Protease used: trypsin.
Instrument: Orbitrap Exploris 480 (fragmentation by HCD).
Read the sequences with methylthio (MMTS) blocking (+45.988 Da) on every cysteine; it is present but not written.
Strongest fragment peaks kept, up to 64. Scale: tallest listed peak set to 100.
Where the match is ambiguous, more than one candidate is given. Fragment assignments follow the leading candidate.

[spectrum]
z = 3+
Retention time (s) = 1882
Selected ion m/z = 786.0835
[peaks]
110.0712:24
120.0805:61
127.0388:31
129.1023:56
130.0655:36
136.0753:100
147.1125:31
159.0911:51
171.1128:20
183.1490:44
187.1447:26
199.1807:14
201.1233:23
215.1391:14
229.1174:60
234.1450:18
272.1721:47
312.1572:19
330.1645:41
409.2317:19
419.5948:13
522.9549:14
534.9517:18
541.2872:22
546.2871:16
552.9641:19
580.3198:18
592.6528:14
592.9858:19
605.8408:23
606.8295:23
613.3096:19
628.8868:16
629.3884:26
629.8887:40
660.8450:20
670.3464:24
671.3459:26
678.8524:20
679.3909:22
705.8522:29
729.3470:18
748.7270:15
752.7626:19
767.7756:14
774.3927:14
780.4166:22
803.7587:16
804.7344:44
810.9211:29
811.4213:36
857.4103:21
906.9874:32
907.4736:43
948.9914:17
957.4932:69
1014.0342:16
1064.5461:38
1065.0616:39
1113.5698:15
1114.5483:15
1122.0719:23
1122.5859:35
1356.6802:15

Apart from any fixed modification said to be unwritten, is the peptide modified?
No, there is none to report.

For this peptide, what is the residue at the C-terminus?
K = lysine.

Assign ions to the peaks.
147.1125: y1 +K | 234.1450: y2 +S | 729.3470: y6 | 857.4103: y7 +Q | 1114.5483: y9 +EK | 1356.6802: y11 +EL | 678.8524: y11^2+ | 906.9874: y15^2+ | 957.4932: y16^2+ +T | 1014.0342: y17^2+ +L | 1064.5461: y18^2+ +T | 1122.0719: y19^2+ +D | 229.1174: b2 +ID | 330.1645: b3 +T | 129.1023: y1-18 | 948.9914: y16-17^2+ | 1113.5698: y19-17^2+ | 312.1572: b3-18 | 613.3096: b6-18 | 201.1233: a2 | 780.4166: parent-17^3+ | 110.0712: imm. H

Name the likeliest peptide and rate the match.
- IDTLTSQLKELEKQEQTHSK, probability 99%